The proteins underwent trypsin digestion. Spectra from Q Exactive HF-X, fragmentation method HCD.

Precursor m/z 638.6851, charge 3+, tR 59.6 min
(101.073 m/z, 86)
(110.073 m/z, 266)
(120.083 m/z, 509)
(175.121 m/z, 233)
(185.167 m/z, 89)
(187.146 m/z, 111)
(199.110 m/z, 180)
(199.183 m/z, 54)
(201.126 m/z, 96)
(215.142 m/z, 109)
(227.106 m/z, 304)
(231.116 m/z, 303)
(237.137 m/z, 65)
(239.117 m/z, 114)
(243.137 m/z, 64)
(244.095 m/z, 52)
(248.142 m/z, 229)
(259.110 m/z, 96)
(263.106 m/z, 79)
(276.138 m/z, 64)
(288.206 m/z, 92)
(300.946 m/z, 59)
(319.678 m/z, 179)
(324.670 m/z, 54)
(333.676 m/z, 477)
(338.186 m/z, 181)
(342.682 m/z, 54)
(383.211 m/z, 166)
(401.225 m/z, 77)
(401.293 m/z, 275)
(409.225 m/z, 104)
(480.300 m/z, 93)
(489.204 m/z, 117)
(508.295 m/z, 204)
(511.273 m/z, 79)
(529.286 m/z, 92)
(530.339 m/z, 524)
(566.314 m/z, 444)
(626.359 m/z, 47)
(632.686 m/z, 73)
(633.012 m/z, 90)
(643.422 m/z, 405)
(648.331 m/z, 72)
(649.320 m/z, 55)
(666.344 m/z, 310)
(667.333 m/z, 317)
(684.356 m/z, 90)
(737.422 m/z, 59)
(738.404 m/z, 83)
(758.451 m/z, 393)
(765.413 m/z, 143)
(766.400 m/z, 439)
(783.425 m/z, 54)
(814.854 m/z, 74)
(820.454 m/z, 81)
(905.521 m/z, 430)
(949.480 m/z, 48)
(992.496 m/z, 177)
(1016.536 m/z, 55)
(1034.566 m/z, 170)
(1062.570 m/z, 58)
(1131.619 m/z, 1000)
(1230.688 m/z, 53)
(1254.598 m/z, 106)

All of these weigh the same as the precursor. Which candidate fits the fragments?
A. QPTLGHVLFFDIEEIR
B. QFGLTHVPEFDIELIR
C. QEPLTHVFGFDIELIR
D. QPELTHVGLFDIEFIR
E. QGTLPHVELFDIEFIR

B
b and y ion matches: 2 for A, 15 for B, 7 for C, 2 for D and 2 for E.

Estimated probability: 99%
Interpreted peaks:
175.121,y1
288.206,y2
401.293,y3
530.339,y4
643.422,y5
758.451,y6
905.521,y7
1034.566,y8
1131.619,y9
566.314,y9++
1230.688,y10
276.138,b2
684.356,b6
342.682,b6++
783.425,b7
259.110,b2-NH3
529.286,b5-H2O
666.344,b6-H2O
667.333,b6-NH3
333.676,b6-H2O++
765.413,b7-H2O
766.400,b7-NH3
383.211,b7-H2O++
992.496,b9-NH3
1254.598,b11-NH3
101.073,a1
248.142,a2
632.686,p-H2O+++
633.012,p-NH3+++
187.146,int LT-CO
199.110,int PE-CO
215.142,int LT
227.106,int PE
237.137,int HV
239.117,int TH
243.137,int IE
263.106,int FD
338.186,int THV
409.225,int GLTH
489.204,int PEFD
110.073,imm. H
120.083,imm. F